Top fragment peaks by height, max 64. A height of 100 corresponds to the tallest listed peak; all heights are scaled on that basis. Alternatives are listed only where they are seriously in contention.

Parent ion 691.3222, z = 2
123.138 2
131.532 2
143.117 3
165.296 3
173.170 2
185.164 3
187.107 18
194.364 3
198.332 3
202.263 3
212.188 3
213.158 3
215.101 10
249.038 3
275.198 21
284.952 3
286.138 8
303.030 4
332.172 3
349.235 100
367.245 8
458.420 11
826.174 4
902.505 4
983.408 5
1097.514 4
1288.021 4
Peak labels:
983.408: y9
215.101: b2 +DV
286.138: b3 +A
187.107: a2
Peptide matches:
1. DVALDEMMASTAK [fairly confident]
Molecular formula: C56H96N14O22S2 | Calculated monoisotopic mass: 1380.6265 Da | Precursor mass error: +2.4 ppm | Bonds covered: 3 of 12 | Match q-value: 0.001

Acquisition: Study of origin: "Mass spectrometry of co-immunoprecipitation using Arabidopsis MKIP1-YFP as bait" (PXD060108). In terms of species, the sample is from Arabidopsis thaliana. Co-immunoprecipitation with anti-YFP beads coupled to shotgun proteomics was used to identify proteins bound to the plastid protein MKIP1 in Arabidopsis lines expressing MKIP1-YFP, with untransformed wild-type (Col-0) plants as controls. Three independent experiments with multiple replicate plants were analysed separately. Conditions of this sample: strain: Col-0; extract: anti-YFP co-immunoprecipitate. Peptides were produced with trypsin as the protease. The measurements were made on Q Exactive. Multiply charged fragments may be listed at their singly charged m/z, since the data were charge-deconvoluted.